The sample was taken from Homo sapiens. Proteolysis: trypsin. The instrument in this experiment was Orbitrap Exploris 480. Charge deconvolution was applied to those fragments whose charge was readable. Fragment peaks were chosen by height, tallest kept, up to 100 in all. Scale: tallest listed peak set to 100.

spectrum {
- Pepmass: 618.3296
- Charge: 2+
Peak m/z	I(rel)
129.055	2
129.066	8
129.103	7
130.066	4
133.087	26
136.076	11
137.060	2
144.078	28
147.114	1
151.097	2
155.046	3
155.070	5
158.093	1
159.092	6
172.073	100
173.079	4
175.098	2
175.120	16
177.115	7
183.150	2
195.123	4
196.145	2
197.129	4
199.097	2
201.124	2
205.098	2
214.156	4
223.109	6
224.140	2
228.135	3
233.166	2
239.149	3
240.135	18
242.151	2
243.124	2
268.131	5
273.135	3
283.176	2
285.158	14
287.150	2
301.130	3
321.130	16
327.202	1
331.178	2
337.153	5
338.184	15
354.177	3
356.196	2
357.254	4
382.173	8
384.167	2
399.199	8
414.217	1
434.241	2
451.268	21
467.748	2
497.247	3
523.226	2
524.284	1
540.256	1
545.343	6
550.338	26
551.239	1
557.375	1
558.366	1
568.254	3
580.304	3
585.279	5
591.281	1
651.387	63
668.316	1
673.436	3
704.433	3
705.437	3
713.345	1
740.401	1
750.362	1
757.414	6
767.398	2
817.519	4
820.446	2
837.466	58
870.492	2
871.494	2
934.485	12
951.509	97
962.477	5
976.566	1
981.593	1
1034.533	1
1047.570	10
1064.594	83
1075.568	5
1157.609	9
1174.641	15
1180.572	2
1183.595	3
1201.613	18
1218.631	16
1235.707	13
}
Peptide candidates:
1. [Carbamyl]-QINWTVLYR - highly likely
PTMs: carbamylation on the N-terminus; Calculated monoisotopic mass: 1234.6459 Da; Species: Homo sapiens
Fragment annotation: 175.12 = y1 | 338.18 = y2 | 451.27 = y3 | 550.34 = y4 | 651.39 = y5 | 837.47 = y6 | 951.51 = y7 | 1064.59 = y8 | 172.07 = b1 | 285.16 = b2 | 399.20 = b3 | 585.28 = b4 | 158.09 = y1-NH3 | 434.24 = y3-NH3 | 820.45 = y6-NH3 | 934.49 = y7-NH3 | 467.75 = y7-NH3++ | 1047.57 = y8-NH3 | 524.28 = y8-NH3++ | 268.13 = b2-NH3 | 382.17 = b3-NH3 | 568.25 = b4-NH3 | 668.32 = b5-H2O | 144.08 = a1 | 201.12 = int(TV) | 228.14 = int(IN) | 273.14 = int(NW-CO) | 301.13 = int(NW) | 414.22 = int(INW) | 136.08 = imm Y | 159.09 = imm W